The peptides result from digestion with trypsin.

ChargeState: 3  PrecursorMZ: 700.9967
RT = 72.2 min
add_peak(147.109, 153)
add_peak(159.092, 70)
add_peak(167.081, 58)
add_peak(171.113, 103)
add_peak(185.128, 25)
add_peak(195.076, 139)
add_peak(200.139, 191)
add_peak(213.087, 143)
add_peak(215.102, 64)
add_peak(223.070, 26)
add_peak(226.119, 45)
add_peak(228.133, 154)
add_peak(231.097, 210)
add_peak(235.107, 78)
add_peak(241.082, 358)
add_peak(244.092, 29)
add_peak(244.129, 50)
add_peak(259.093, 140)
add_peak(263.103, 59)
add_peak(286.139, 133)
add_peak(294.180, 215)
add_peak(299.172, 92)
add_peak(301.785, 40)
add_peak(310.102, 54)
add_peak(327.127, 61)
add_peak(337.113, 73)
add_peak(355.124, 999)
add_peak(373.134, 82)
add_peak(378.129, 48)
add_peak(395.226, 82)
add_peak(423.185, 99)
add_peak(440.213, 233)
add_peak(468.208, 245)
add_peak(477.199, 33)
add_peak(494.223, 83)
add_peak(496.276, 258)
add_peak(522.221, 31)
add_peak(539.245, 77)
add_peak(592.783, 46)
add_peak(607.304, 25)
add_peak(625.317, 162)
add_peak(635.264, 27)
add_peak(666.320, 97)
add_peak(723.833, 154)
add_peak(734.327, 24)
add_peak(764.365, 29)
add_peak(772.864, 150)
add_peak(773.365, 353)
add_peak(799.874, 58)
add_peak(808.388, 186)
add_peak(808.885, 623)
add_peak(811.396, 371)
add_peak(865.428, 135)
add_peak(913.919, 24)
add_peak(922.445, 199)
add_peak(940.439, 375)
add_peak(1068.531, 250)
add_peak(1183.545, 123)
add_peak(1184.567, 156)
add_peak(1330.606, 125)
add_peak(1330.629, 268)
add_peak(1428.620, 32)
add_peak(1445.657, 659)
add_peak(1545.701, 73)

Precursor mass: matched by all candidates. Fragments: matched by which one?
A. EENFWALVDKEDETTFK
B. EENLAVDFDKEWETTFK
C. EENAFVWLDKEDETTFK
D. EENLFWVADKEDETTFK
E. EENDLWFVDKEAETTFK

B, namely EENLAVDFDKEWETTFK. In terms of matched b and y ions, the counts are 6 for A, 13 for B, 6 for C, 8 for D and 7 for E.

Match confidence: very strong
Labelled peaks:
159.09 → immonium W
171.11 → internal AV
185.13 → internal LA
200.14 → internal NL-CO
215.10 → internal VD
228.13 → internal NL
231.10 → a2
235.11 → internal DF-CO
241.08 → b2-H2O
244.09 → internal EN
244.13 → internal DK
259.09 → b2
263.10 → internal DF
286.14 → internal AVD
294.18 → y2
299.17 → internal NLA
355.12 → b3-H2O
373.13 → b3
378.13 → internal DFD
395.23 → y3
468.21 → b4-H2O
477.20 → internal VDFD
496.28 → y4
539.25 → b5-H2O
607.30 → y5-H2O
625.32 → y5
772.86 → y12(2+)
799.87 → y13-NH3(2+)
808.39 → y13(2+)
811.40 → y6
940.44 → y7
1068.53 → y8
1330.63 → y10
1428.62 → y11-NH3
1445.66 → y11